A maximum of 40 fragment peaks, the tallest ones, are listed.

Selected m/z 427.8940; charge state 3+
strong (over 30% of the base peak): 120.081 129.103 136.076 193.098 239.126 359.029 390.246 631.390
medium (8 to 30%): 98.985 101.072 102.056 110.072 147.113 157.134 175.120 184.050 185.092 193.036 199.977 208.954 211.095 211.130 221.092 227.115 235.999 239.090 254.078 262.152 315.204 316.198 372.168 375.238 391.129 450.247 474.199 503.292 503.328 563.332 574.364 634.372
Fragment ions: 147.113 (y1), 390.246 (y3), 503.328 (y4), 574.364 (y5), 631.390 (y6), 316.198 (y6^2), 503.292 (y10^2), 391.129 (b4), 129.103 (y1-H2O), 474.199 (b5-CH4SO), 102.056 (imm E), 120.081 (imm F)
Peptide: M[Oxidation]EGGFLGALSRK
Conf.: 0.99
Modifications: oxidation on M1
Elemental formula: C55H92N16O17S
Monoisotopic mass: 1280.6547 Da
Precursor mass error: +4.3 ppm
Explained intensity: 34%
Backbone bonds with an ion: 7 of 11
From protein: TIGR00266 family protein (NITMOv2_4561, A0A0K2GJ25)
Species: Nitrospira moscoviensis
Measured neutral mass: 1280.660 Da
Order taken from the database: M1-E2, F5-L6, S10-R11

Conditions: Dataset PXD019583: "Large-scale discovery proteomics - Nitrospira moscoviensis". Sample: Nitrospira moscoviensis. Sample details: strain: M-1; genome: NZ_CP011801.1; material: cells; medium: NOB mineral salts medium with nitrite; setting: membrane bioreactor, steady state; extract: membrane protein fraction (DDM solubilised). The sample was digested using trypsin. Acquisition instrument: Q Exactive.